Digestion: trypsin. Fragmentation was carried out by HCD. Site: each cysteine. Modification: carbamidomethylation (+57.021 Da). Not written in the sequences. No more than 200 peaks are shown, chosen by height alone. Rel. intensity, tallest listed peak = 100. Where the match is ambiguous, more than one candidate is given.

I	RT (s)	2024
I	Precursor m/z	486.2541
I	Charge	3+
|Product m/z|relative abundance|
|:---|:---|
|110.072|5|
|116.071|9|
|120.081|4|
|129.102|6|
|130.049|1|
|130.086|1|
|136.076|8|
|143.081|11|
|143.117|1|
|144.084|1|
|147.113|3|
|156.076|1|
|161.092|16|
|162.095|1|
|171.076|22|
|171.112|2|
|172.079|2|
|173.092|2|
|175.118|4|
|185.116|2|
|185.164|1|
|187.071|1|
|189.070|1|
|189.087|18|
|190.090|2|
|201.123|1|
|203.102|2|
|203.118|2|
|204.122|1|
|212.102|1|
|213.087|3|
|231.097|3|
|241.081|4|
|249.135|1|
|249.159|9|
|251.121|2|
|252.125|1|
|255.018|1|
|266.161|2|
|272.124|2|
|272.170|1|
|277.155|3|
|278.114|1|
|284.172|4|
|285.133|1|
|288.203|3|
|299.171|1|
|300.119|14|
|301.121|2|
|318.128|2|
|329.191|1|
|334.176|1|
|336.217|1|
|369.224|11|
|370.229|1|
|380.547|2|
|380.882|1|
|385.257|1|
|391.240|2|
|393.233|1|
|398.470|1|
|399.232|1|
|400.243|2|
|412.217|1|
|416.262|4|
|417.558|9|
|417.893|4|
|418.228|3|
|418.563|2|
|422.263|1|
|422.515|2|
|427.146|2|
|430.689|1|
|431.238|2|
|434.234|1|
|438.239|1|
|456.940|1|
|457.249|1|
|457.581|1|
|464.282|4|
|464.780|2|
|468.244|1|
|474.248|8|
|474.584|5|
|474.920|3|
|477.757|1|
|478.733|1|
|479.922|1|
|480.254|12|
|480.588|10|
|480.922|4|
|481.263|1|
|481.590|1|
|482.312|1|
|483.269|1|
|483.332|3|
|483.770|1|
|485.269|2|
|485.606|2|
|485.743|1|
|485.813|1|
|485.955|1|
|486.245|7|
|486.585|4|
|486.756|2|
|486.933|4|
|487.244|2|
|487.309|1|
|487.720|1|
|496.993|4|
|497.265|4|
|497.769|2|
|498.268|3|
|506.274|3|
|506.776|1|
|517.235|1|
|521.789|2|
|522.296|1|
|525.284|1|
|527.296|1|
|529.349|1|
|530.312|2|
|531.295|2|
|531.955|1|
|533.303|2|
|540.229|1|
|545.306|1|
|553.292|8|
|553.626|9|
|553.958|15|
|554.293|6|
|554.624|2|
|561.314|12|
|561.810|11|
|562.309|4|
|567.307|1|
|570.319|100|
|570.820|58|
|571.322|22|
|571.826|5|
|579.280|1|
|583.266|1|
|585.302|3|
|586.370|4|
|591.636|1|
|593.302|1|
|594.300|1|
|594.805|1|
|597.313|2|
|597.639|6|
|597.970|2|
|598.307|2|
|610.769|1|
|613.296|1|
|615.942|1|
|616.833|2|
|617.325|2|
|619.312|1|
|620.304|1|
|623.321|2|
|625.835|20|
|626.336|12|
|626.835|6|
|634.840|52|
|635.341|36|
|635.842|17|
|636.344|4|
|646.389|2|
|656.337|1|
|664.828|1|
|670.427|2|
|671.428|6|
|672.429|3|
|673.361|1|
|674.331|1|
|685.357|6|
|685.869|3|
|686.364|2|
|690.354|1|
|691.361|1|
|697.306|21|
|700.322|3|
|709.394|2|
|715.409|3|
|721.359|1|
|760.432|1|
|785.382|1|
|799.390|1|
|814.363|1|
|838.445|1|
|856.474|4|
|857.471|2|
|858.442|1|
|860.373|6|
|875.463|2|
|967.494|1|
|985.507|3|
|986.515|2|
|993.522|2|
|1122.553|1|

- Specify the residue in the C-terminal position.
  Lysine, K.

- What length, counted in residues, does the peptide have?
  12 amino acid residues.

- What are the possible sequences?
  STEPDRLQVFHK, probability 0.99

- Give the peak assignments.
  Imm-H 110.07
Imm-F 120.08
y1-H2O 129.10
y1-NH3 130.09
y1 147.11
a2 161.09
a2 iso1 162.10
b2-H2O 171.08
b2-H2O iso1 172.08
b2 189.09
b2 iso1 190.09
int. TE-CO 203.10
int. PD 213.09
int. TE 231.10
y2-H2O 266.16
y2 284.17
int. FH 285.13
b3-H2O 300.12
b3-H2O iso1 301.12
b3 318.13
y9^3 380.55
y9^3 iso1 380.88
y3 431.24
y7^2 464.28
y7^2 iso1 464.78
p-H2O^3 480.25
p-H2O^3 iso1 480.59
p-H2O^3 iso2 480.92
y8^2 521.79
y4 530.31
y9-H2O^2 561.31
y9^2 570.32
y9^2 iso1 570.82
y9^2 iso2 571.32
y9^2 iso3 571.83
y10-H2O^2 625.84
y10-H2O^2 iso1 626.34
y10-H2O^2 iso2 626.84
y10^2 634.84
y10^2 iso1 635.34
y10^2 iso2 635.84
y10^2 iso3 636.34
y11^2 685.36
int. PDRLQV 709.39
b7 799.39